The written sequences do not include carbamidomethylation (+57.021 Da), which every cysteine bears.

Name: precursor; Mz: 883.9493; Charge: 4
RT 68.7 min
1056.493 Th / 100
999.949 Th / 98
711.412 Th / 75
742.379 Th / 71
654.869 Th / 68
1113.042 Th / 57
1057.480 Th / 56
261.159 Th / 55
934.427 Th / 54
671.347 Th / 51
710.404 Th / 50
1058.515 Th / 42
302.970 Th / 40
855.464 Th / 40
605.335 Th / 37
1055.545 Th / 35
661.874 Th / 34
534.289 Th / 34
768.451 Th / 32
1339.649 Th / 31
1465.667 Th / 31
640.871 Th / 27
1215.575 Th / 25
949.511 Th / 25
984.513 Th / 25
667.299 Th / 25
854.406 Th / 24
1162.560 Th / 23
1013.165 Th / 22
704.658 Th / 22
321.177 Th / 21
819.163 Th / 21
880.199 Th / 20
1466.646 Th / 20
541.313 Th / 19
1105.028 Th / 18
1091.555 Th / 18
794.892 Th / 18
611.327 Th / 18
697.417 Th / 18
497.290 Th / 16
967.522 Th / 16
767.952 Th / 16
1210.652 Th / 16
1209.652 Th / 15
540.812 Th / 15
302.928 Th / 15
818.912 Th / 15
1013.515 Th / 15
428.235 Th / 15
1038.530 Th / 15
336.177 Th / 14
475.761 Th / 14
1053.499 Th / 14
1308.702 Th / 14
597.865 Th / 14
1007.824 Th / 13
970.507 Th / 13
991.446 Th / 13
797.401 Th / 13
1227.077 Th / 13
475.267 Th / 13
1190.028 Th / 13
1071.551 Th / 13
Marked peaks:
- b2, 261.159
- y3, 321.177
- y6 2+, 336.177
- y8 2+, 428.235
- b8-H2O 2+, 475.267
- b8-NH3 2+, 475.761
- b4, 497.290
- y5, 534.289
- b9 2+, 540.812
- b9 2+ isotope, 541.313
- b10 2+, 605.335
- b5, 611.327
- b11 2+, 654.869
- y6, 671.347
- y18 3+, 704.658
- b6, 710.404
- b12 2+, 711.412
- y7, 742.379
- b13 2+, 767.952
- y14 2+, 797.401
- y28 4+, 818.912
- y28 4+ isotope, 819.163
- y15 2+, 854.406
- y8, 855.464
- y16 2+, 934.427
- b8-H2O, 949.511
- b8, 967.522
- b16 2+, 970.507
- y9, 984.513
- y17-NH3 2+, 991.446
- y17 2+, 999.949
- b26 3+, 1038.530
- y10, 1055.545
- y18 2+, 1056.493
- y27 3+, 1058.515
- b27 3+, 1071.551
- y28 3+, 1091.555
- y19 2+, 1113.042
- y20 2+, 1162.560
- b10, 1209.652
- b10 isotope, 1210.652
- y11, 1215.575
- y21 2+, 1227.077
- b22 2+, 1339.649
- y13, 1465.667
Call: FLVHNVKELEVLLMCNKSYCAEIAHNVSSK - secure, 99%
PTMs: only the fixed ones
Chemical formula: C155H250N42O46S3
Mass error: +0.1 ppm
Cleavages seen: 24 of 29
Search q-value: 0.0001
Source protein: Large ribosomal subunit protein eL32 (RPL32, P62910)
Location: 77-106
Taxon: Homo sapiens
Precursor neutral mass: 3531.768 Da
Order taken from the database: F1-L2, K7-E8, S18-Y19, S28-K30

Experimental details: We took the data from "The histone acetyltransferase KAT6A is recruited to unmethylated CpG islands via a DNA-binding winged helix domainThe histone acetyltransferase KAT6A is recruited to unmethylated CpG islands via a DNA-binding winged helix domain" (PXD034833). The sample comes from Homo sapiens. Affinity purification–mass spectrometry to identify interaction partners of the histone acetyltransferase KAT6A. FLAG-HA-tagged wild-type KAT6A, a winged helix WH1 KQ-AA DNA-binding mutant and a FLAG-HA-GFP control were stably expressed in HEK293 cells and immunoprecipitated, in biological triplicates. Conditions of this sample: strain: HEK293; material: cells; extract: FLAG immunoprecipitation. The digestion used trypsin. The fragmentation method was HCD, and the measurements were made on Q Exactive HF.